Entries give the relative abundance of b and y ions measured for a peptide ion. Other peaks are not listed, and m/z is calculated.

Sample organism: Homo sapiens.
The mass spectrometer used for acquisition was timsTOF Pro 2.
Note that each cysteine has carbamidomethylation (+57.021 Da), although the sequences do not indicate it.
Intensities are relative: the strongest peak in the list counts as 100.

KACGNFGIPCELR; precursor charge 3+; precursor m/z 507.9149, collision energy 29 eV
[
266.12	5 [b5++]
288.20	14 [y2+]
337.67	37 [y5++]
339.66	29 [b6++]
360.17	18 [b3+]
417.25	33 [y3+]
531.23	29 [b5+]
577.28	25 [y4+]
581.79	16 [y10++]
674.31	31 [b12++]
674.33	34 [y5+]
678.30	14 [b6+]
735.32	100 [b7+]
844.43	16 [y7+]
848.41	31 [b8+]
]

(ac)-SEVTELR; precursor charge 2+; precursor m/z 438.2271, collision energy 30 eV
[
288.20	8 [y2+]
358.16	9 [b3+]
417.25	16 [y3+]
459.21	10 [b4+]
518.29	100 [y4+]
617.36	9 [y5+]
746.40	26 [y6+]
]

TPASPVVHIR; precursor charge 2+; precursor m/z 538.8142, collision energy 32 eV
[
425.26	76 [y3+]
524.33	69 [y4+]
623.40	21 [y5+]
720.45	82 [y6+]
807.48	100 [y7+]
878.52	60 [y8+]
]

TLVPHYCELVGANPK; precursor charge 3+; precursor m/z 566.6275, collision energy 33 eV
[
244.17	100 [y2+]
349.71	22 [y7++]
358.21	22 [y3+]
429.25	41 [y4+]
436.21	28 [b7++]
486.27	38 [y5+]
548.32	21 [b5+]
585.34	62 [y6+]
644.31	44 [y11++]
692.84	52 [y12++]
698.42	36 [y7+]
742.37	56 [y13++]
827.46	29 [y8+]
871.41	30 [b7+]
987.49	22 [y9+]
1000.46	11 [b8+]
1150.56	33 [y10+]
1212.61	18 [b10+]
1287.61	22 [y11+]
1384.67	19 [y12+]
]

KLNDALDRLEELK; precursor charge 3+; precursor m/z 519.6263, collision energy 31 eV
[
260.20	51 [y2+]
471.26	43 [b4+]
520.30	63 [b9++]
542.29	33 [b5+]
584.82	100 [b10++]
601.32	50 [y10++]
649.34	71 [b11++]
655.38	12 [b6+]
658.35	40 [y11++]
705.88	39 [b12++]
714.89	75 [y12++]
902.49	38 [y7+]
1015.58	32 [y8+]
1168.63	28 [b10+]
]

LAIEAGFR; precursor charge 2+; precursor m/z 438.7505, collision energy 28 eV
[
298.21	13 [b3+]
322.19	32 [y2+]
379.21	24 [y3+]
450.25	98 [y4+]
579.29	64 [y5+]
692.37	100 [y6+]
763.41	83 [y7+]
]

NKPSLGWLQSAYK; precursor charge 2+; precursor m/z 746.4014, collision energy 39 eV
[
310.18	44 [y2+]
381.21	34 [y3+]
468.25	32 [y4+]
540.31	57 [b5+]
596.30	29 [y5+]
597.34	100 [b6+]
709.39	18 [y6+]
783.41	23 [b7+]
895.47	34 [y7+]
952.49	33 [y8+]
1024.56	34 [b9+]
1065.57	17 [y9+]
1111.59	20 [b10+]
1152.60	37 [y10+]
1249.66	71 [y11+]
]